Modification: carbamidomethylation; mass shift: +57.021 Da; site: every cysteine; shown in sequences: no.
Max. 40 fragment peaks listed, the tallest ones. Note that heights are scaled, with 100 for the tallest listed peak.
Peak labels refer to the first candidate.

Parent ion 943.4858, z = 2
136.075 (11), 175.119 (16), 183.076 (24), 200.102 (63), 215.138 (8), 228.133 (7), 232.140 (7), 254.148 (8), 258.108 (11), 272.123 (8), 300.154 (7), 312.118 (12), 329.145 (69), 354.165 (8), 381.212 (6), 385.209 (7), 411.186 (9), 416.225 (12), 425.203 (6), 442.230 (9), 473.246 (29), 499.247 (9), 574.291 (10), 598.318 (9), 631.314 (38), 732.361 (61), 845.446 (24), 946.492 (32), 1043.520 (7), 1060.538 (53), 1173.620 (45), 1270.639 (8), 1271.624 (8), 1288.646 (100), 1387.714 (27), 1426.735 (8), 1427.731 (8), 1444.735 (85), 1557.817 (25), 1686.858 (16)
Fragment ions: y1 +R at 175.119; y2 +G at 232.140; y4 +PS at 416.225; y5 +G at 473.246; y6 +T at 574.291; y7 +G at 631.314; y8 +T at 732.361; y9 +I at 845.446; y10 +T at 946.492; y11 +N at 1060.538; y12 +L at 1173.620; y13 +D at 1288.646; y14 +V at 1387.714; y15 +G at 1444.735; y16 +L at 1557.817; y17 +E at 1686.858; b2 +AQ at 200.102; b3 +E at 329.145; b4 +L at 442.230; b5 +G at 499.247; b6 +V at 598.318; y13-H2O at 1270.639; y13-NH3 at 1271.624; y15-H2O at 1426.735; b2-NH3 at 183.076; b3-NH3 at 312.118; b4-NH3 at 425.203; TI internal at 215.138; LN internal at 228.133; QE internal at 258.108; GVD internal at 272.123; ELG internal at 300.154; LGVD internal at 385.209; y15-H2O 13C at 1427.731
Possible sequences:
1) AQELGVDLNTITGTGPSGR (99%)
Modified residues: none; Elemental formula: C78H132N24O30; Monoisotopic mass: 1884.9541 Da; Share of listed intensity explained: 95%; Bonds covered: 16 of 18; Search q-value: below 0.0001; Source protein: Dihydrolipoamide acetyltransferase component of pyruvate dehydrogenase complex (DHLTA_3, B7GDA9); Precursor neutral mass: 1884.957 Da

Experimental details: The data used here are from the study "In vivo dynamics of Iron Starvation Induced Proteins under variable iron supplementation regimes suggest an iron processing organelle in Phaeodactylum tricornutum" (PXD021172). Sample origin: Phaeodactylum tricornutum. The peptides result from digestion with trypsin. The mass spectrometer was Q Exactive Plus.